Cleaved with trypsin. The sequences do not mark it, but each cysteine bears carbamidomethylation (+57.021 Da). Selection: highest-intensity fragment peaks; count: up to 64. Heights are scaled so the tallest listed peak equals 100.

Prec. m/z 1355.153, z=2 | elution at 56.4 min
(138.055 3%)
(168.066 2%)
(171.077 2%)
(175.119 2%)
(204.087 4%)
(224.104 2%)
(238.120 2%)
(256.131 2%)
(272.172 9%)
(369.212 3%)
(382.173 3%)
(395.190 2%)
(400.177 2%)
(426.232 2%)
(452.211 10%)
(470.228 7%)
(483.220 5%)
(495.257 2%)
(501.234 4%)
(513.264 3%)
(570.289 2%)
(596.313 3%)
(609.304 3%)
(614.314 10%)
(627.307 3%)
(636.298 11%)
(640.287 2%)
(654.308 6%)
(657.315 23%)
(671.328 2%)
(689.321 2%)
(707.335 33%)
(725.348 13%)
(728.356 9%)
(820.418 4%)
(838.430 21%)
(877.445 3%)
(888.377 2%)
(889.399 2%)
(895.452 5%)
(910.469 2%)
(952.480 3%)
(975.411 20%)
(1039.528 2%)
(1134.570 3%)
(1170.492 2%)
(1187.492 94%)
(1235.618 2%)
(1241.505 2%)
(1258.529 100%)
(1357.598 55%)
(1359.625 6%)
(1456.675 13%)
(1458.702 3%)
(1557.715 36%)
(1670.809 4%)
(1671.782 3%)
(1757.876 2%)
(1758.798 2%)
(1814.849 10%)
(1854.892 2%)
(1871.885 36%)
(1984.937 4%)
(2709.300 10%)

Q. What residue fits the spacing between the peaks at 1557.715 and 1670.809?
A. The step is 113.094; leucine or isoleucine (L/I) has residue mass 113.084 and matches it.

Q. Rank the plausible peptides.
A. [Gln->pyro-Glu]-QITSGPSAIGGSITVVAPDSCAPCQPR 99%

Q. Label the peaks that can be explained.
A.
- y1, 175.12
- int PSA-H2O, 238.12
- int PSA, 256.13
- y2, 272.17
- int PSAI, 369.21
- b4-H2O, 395.19
- int PSAIG, 426.23
- b5-H2O, 452.21
- b5, 470.23
- b7-H2O, 636.30
- y5-NH3, 640.29
- b7, 654.31
- y5, 657.32
- b8-H2O, 707.34
- b8, 725.35
- y6, 728.36
- b9-H2O, 820.42
- b9, 838.43
- b10-H2O, 877.45
- y7, 888.38
- b10, 895.45
- b11, 952.48
- y8, 975.41
- b13-H2O, 1134.57
- y10, 1187.49
- b14-H2O, 1235.62
- y11-NH3, 1241.51
- y11, 1258.53
- y12, 1357.60
- y13, 1456.68
- y14, 1557.72
- y15, 1670.81
- y17, 1814.85
- y18, 1871.89
- y19, 1984.94
- p, 2709.30

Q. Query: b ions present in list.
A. b5, b7, b8, b9, b10 and b11.